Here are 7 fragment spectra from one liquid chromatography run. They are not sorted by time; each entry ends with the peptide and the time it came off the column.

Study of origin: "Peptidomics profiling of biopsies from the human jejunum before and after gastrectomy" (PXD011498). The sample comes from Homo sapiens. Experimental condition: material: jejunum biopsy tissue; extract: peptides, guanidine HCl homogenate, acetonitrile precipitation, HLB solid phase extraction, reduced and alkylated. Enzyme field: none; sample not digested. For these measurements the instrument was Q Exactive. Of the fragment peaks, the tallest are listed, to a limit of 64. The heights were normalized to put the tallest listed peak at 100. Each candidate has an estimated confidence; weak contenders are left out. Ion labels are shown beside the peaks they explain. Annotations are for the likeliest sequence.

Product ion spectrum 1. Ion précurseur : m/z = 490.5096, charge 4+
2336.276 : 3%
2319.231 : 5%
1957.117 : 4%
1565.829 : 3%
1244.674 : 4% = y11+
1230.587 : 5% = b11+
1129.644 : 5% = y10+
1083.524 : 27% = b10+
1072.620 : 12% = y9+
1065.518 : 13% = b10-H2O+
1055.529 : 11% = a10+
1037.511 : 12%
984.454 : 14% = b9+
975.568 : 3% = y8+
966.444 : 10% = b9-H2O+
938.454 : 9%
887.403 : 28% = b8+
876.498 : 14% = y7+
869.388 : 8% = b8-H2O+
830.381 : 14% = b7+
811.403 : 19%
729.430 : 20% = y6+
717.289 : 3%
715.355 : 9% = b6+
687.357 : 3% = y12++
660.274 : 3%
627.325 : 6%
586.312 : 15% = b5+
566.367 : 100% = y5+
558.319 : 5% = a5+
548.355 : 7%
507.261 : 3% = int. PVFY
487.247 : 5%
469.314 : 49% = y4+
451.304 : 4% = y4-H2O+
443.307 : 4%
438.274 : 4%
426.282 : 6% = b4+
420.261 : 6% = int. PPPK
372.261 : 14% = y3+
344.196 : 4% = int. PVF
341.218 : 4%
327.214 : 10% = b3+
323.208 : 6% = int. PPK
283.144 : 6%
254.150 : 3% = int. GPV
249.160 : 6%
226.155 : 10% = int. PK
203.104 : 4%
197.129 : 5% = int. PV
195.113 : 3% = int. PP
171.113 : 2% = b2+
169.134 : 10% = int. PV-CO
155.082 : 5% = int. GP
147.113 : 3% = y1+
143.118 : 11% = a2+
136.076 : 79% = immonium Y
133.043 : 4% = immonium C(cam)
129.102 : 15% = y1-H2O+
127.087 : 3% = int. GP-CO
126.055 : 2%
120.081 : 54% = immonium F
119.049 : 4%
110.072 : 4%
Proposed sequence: GLRVC[+57.0215]EDGPVFYPPPKK, probability 99%
tR = 39.0 min

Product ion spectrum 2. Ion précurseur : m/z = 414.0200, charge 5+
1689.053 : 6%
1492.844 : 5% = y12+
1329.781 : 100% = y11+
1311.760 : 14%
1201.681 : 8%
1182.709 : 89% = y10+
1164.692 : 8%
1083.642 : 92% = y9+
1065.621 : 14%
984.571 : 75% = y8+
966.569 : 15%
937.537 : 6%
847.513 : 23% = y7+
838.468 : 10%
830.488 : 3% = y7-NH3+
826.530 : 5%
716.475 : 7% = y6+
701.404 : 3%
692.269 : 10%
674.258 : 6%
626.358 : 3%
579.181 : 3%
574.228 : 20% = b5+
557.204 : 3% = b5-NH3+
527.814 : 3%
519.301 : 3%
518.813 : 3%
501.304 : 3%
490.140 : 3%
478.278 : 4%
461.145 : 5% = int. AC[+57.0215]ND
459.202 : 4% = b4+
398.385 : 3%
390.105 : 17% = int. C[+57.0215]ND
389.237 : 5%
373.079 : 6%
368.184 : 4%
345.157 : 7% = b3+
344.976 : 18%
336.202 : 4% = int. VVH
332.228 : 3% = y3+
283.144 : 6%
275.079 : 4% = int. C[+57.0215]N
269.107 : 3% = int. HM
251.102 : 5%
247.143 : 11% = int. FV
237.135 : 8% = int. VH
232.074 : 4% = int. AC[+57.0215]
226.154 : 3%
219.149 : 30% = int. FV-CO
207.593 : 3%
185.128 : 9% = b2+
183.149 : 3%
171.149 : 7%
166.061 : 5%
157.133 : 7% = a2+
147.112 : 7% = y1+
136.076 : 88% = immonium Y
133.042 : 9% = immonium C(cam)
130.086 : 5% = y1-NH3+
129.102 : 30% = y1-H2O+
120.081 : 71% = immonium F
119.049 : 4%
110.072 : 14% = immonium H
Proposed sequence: IAC[+57.0215]NDYFVVHMKQKGKK, probability 99%
tR = 27.7 min

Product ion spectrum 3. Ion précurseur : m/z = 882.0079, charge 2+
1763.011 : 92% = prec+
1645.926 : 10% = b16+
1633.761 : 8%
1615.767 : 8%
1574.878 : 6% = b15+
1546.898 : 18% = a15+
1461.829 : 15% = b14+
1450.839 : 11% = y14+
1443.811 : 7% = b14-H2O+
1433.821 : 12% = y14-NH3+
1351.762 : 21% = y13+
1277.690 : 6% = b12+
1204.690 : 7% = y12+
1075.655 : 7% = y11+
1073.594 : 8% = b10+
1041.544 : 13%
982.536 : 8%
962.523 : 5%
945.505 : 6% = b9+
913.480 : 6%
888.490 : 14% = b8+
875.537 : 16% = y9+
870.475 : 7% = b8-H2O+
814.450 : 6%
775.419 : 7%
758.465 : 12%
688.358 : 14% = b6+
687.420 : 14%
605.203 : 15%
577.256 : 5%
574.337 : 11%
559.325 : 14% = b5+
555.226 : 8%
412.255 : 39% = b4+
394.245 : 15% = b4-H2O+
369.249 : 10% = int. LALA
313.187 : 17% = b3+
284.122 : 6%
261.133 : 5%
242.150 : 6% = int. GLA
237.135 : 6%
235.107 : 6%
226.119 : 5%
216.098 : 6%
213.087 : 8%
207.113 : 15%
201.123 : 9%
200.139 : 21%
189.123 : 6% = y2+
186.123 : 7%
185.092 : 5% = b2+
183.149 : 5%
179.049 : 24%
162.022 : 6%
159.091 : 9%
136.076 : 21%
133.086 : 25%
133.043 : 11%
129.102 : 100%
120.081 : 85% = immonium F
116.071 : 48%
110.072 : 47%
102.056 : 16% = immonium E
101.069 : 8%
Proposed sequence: [+42.0106]-AAKVFESIGKFGLALAV, probability 99%
tR = 77.3 min

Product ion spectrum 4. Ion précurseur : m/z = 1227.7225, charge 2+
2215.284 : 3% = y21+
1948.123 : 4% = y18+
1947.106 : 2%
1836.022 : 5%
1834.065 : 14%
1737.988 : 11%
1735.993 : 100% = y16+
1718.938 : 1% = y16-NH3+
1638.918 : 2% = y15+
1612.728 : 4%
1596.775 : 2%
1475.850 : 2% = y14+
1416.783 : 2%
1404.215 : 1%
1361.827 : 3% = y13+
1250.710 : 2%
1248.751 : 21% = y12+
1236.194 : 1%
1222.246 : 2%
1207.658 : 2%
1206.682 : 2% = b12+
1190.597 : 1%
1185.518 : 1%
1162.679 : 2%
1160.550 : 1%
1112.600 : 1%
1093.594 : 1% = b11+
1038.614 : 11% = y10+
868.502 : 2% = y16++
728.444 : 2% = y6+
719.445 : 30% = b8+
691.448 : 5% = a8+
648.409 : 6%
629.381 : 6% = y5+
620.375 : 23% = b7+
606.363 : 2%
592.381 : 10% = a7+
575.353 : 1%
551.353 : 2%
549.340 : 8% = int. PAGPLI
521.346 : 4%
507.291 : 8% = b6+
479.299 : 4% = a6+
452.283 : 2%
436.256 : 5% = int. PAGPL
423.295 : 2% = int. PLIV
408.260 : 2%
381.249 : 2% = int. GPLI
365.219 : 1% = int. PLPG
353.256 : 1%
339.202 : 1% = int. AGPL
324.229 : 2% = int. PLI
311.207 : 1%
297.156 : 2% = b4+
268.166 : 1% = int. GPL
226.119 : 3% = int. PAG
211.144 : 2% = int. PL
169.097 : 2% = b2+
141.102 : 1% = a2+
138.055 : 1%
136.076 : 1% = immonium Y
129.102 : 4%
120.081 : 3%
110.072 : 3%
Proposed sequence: APAGPLIVPYNLPLPGGVVPRMLI, probability 99%
tR = 77.7 min

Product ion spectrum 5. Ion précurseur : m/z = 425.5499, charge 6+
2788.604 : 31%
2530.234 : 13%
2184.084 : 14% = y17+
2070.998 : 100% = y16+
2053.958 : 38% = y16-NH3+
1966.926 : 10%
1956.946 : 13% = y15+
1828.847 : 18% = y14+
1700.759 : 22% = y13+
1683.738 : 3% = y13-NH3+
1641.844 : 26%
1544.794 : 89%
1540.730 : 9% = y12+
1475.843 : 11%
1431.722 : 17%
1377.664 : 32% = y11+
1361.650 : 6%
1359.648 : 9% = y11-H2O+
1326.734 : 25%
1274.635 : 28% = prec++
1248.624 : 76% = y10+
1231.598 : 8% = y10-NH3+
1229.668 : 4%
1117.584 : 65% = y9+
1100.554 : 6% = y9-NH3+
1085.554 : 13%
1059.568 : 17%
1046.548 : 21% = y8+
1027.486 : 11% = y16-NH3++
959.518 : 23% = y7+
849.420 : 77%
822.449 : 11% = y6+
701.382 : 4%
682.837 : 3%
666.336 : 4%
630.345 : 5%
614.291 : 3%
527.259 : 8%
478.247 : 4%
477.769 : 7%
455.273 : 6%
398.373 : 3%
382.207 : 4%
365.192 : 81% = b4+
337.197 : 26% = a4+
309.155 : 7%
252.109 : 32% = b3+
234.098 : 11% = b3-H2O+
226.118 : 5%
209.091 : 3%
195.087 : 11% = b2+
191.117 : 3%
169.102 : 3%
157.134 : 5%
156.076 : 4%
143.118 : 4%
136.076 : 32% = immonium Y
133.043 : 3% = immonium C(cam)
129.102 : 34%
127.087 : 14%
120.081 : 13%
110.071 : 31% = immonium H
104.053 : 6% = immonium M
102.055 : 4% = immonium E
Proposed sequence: HGGLINKKC[+57.0215]YEMASHLRRSQY, probability 99%
tR = 30.7 min

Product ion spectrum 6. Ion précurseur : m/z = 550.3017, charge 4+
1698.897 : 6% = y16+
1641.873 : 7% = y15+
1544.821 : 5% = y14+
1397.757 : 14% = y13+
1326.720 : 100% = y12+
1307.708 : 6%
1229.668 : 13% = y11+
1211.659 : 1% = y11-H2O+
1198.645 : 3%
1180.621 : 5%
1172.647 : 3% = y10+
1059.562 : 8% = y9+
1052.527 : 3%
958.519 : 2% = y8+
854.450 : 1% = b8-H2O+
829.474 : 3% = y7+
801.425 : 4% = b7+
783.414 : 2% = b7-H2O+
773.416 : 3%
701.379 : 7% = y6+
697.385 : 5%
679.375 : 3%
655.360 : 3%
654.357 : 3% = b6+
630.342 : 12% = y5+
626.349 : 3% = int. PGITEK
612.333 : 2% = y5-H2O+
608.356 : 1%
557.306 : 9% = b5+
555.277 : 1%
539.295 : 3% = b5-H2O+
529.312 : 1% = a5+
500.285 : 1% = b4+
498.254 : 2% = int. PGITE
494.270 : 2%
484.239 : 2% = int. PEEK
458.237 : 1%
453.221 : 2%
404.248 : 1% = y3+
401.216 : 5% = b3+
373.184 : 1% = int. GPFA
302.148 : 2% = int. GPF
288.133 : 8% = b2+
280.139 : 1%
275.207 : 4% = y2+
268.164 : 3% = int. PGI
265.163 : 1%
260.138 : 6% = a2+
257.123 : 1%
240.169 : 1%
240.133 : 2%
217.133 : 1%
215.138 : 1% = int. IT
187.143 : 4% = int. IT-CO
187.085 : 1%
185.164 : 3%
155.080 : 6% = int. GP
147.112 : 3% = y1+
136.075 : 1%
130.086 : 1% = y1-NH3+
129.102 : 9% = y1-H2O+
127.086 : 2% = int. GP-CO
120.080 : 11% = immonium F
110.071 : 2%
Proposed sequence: TWLVGPFAPGITEKAPEEKK, probability 99%
tR = 48.7 min

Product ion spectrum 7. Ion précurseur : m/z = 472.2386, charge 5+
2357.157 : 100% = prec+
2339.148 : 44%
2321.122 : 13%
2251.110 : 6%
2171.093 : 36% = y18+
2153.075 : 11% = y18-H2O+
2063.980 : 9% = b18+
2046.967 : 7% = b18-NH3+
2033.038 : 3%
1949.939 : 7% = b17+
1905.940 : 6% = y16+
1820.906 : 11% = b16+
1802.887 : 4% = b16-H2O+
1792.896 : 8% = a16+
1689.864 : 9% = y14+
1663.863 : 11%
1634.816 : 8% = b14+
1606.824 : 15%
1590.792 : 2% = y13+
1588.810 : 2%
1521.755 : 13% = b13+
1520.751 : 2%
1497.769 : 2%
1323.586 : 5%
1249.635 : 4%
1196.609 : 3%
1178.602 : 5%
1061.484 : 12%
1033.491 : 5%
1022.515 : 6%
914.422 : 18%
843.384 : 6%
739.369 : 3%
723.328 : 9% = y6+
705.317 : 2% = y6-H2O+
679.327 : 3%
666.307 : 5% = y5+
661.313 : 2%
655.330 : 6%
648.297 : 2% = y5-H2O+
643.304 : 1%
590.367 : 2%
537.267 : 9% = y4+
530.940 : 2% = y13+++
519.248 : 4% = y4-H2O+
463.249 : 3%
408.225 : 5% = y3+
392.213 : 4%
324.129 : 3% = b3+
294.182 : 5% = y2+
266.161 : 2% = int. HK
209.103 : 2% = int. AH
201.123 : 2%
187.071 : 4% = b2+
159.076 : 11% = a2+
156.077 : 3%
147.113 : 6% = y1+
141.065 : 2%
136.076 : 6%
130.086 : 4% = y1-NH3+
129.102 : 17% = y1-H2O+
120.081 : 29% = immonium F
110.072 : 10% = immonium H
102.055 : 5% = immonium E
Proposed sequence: DAHKSEVAHRFKDLGEENFK, probability 99%
tR = 30.7 min